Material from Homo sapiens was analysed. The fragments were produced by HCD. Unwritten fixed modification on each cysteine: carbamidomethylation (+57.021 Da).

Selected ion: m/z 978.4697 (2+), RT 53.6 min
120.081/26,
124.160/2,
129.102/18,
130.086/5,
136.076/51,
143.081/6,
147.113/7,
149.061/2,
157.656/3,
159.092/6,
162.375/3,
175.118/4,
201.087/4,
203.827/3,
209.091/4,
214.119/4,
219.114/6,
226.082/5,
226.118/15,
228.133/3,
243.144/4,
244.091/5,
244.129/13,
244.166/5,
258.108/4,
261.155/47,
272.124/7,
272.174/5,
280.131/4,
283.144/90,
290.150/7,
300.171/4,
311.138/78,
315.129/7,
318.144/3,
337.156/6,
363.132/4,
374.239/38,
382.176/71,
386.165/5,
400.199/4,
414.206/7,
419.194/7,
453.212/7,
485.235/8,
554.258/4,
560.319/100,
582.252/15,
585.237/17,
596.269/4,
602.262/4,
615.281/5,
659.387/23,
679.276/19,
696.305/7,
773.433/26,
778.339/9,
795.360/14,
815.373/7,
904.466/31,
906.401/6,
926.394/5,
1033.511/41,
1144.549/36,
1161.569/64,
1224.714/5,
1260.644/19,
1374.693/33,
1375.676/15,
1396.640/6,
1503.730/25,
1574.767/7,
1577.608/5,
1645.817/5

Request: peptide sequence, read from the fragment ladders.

The precursor at m/z 978.4697, charge 2+, has a neutral mass of 1954.925 Da.

y-ion series, C-terminus onward, starting at 19.018 (water plus a proton):
y1 147.113: +128.095 = K
y2 261.155: +114.042 = N
y3 374.239: +113.084 = L/I
y4 560.319: +186.080 = W
y5 659.387: +99.068 = V
y6 773.433: +114.046 = N
y7 904.466: +131.033 = M
y8 1033.511: +129.045 = E
y9 1161.569: +128.058 = Q
y10 1260.644: +99.075 = V
y11 1374.693: +114.049 = N
y12 1503.730: +129.037 = E
y13 1574.767: +71.037 = A
y14 1645.817: +71.050 = A
Between the last y ion and the whole peptide (MH+): 310.12 = a gap, perhaps F + Y, or M(+15.99) + Y

b ions in order from the N-terminus, measured from a proton (1.007):
b2 311.138: +310.131 = a gap, perhaps F + Y
b3 382.176: +71.038 = A
b4 453.212: +71.036 = A
b5 582.252: +129.040 = E
b6 696.305: +114.053 = N
b7 795.360: +99.055 = V

The steps fix <310.131>AAENVQEMNVWLNK, where a mass stands for residues that they leave open. Each L may be isoleucine.

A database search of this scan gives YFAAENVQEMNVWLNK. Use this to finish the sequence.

Gap 310.131 -> YF (310.132)
The whole peptide comes to 1954.925 Da, against 1954.925 measured.

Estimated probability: 0.99
Assigned peaks:
120.081: imm(F)
129.102: y1-H2O+
130.086: y1-NH3+
136.076: imm(Y)
143.081: internal AA
147.113: y1+
159.092: imm(W)
201.087: internal AE
214.119: internal NV
219.114: internal FA
226.082: internal EN-H2O
228.133: internal VQ
243.144: y2-H2O+
244.091: internal EN
244.129: y2-NH3+
258.108: internal QE
261.155: y2+
272.124: internal AAE
272.174: internal WL-CO
283.144: a2+
290.150: internal FAA
300.171: internal WL
311.138: b2+
315.129: internal AEN
374.239: y3+
382.176: b3+
386.165: internal AAEN
400.199: internal NVW
419.194: internal FAAE
453.212: b4+
554.258: a5+
560.319: y4+
582.252: b5+
659.387: y5+
679.276: b6-NH3+
696.305: b6+
773.433: y6+
778.339: b7-NH3+
795.360: b7+
904.466: y7+
906.401: b8-NH3+
1033.511: y8+
1144.549: y9-NH3+
1161.569: y9+
1260.644: y10+
1374.693: y11+
1396.640: b12+
1503.730: y12+
1574.767: y13+
1645.817: y14+